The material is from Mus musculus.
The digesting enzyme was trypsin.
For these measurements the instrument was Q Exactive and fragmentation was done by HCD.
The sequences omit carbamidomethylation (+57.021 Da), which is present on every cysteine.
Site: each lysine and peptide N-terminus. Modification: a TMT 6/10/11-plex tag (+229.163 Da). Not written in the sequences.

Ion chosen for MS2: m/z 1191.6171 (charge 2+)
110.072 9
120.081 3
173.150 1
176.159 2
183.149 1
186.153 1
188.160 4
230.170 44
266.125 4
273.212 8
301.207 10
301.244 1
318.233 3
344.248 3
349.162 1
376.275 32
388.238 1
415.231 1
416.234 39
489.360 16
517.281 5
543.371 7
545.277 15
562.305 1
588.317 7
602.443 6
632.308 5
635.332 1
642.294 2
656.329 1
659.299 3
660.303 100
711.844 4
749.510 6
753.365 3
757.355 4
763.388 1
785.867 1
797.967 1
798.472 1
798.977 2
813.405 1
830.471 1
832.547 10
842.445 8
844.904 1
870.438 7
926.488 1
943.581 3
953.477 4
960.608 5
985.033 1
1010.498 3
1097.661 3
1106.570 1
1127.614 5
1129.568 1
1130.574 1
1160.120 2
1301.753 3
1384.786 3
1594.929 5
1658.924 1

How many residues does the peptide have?
The peptide has 16 residues.

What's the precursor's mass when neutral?
It is 2381.220 Da, since (m/z − 1.00728) × 2 gives that value.

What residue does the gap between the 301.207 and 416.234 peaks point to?
Taking the difference yields 115.027, in agreement with aspartate (D), residue mass 115.027.

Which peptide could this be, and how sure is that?
ADEDPIM[Oxidation]GFHQM[Oxidation]FLLK
Probability: 0.99

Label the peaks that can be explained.
660.30 is b4, 230.17 is tag ion, 416.23 is b2, 376.28 is y1, 489.36 is y2, 545.28 is b3, 832.55 is y5-CH4SO, 301.21 is b1, 110.07 is H immonium, 842.45 is a6, 273.21 is a1, 870.44 is b6, 602.44 is y3, 749.51 is y4, 960.61 is y6-CH4SO, 517.28 is a3, 632.31 is a4, 757.36 is b5, 953.48 is b7-CH4SO, 266.13 is internal-HQ, 1097.66 is y7-CH4SO, 1010.50 is b8-CH4SO, 120.08 is F immonium, 1301.75 is y9-CH4SO, 642.29 is b4-H2O, 1658.92 is y12-CH4SO, 388.24 is a2

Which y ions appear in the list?
y1, y2, y3 and y4.

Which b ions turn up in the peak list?
b1, b2, b3, b4, b5 and b6.

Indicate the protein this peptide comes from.
Nuclear transport factor 2 (Nutf2, P61971), residues 91 to 106 (not unique: other genes encoding it, 1).